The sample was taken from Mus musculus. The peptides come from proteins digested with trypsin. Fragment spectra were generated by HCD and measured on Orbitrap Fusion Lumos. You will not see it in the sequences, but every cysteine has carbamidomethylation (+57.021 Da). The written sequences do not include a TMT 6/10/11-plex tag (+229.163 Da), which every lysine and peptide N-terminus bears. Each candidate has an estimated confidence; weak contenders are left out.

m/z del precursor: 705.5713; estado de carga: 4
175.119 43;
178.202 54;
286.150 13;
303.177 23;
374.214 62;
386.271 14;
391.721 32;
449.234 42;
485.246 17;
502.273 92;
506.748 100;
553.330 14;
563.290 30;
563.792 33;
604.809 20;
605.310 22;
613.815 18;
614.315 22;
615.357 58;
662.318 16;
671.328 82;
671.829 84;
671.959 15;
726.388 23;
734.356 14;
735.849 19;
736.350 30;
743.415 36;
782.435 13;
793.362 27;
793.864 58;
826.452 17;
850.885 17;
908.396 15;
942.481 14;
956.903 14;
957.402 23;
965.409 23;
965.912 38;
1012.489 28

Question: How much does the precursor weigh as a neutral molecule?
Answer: (m/z − 1.00728) × 4 = 2818.256 Da.

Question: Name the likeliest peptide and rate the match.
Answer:
1. RPSPDDDLTDEDNDDM[+15.9949]QLQAQR [0.99]

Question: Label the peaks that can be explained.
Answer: y1 (175.119); y2-NH3 (286.150); y2 (303.177); y3 (374.214); b1 (386.271); b5++ (391.721); b6++ (449.234); y4-NH3 (485.246); y4 (502.273); b7++ (506.748); b3-NH3 (553.330); b8++ (563.290); b8++ isotope (563.792); b9-H2O++ (604.809); b9-H2O++ isotope (605.310); b9++ (613.815); b9++ isotope (614.315); y5 (615.357); b10-H2O++ (662.318); b10++ (671.328); b10++ isotope (671.829); y6-NH3 (726.388); b11++ (735.849); b11++ isotope (736.350); y6 (743.415); b5 (782.435); b12++ (793.362); y7-CH4SO (826.452); b15-NH3++ (956.903); b15-NH3++ isotope (957.402); b15++ (965.409); b15++ isotope (965.912); b7 (1012.489)